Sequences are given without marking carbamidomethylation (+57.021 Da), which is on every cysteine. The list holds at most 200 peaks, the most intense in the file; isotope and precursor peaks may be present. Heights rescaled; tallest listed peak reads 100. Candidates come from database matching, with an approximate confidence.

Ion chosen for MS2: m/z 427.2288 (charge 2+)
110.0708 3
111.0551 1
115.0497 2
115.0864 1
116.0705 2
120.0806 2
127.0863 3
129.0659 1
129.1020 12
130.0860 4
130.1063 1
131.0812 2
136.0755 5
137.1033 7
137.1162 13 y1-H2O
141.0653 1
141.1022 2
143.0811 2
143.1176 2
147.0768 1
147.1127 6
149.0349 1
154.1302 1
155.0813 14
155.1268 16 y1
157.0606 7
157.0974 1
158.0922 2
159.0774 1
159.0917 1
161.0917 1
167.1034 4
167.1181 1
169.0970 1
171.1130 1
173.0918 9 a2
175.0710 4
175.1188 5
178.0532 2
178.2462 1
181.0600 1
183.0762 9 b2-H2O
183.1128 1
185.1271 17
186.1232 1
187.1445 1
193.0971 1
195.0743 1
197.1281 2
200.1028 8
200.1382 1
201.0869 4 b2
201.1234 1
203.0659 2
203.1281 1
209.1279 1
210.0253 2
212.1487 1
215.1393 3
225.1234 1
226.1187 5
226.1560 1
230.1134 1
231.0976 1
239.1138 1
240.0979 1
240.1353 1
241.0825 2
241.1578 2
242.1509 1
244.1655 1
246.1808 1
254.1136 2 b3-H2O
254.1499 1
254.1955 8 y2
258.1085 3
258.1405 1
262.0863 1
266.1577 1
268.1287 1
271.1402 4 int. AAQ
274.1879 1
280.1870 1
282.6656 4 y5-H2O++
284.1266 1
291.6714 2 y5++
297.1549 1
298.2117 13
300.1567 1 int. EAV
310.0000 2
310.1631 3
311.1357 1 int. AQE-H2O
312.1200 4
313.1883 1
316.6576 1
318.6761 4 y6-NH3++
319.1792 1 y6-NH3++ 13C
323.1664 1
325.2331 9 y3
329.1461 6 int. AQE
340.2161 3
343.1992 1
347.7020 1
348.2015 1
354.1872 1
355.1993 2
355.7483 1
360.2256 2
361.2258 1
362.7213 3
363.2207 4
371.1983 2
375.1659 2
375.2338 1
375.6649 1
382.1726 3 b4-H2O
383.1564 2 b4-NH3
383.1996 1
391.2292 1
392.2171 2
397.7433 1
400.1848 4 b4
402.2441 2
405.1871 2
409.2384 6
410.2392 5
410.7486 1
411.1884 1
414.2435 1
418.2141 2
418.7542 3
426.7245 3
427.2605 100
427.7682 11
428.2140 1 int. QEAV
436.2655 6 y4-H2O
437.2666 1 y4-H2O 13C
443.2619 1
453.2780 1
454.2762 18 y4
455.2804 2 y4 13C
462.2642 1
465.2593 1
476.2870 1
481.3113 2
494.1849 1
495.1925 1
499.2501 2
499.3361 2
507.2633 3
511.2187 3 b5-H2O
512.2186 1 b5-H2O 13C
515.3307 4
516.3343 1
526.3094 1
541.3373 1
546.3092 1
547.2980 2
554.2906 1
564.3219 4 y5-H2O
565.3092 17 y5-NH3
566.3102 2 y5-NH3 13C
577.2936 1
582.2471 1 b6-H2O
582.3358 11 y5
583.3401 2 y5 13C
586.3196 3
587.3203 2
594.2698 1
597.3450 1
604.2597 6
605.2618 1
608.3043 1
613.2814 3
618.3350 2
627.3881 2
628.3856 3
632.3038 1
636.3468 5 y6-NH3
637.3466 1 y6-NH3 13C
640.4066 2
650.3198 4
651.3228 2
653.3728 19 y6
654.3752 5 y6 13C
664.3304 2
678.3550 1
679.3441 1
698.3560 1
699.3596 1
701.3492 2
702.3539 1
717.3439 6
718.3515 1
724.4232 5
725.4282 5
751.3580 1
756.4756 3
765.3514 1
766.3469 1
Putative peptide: EAAQEAVK[Label:13C(6)15N(2)] - 99%
Calculated monoisotopic mass: 852.4432 Da
Precursor mass error: -0.2 ppm
Explained intensity: 30%

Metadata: Biological source: Homo sapiens. Sample details: strain: PC-3; material: cells; extract: streptavidin pull-down of APEX-biotinylated proteins; silac mix: light empty-vector APEX control and heavy APEX-G3BP1. The protein sample was treated with trypsin for digestion. Precursors were fragmented using HCD; instrument: Orbitrap Fusion Lumos.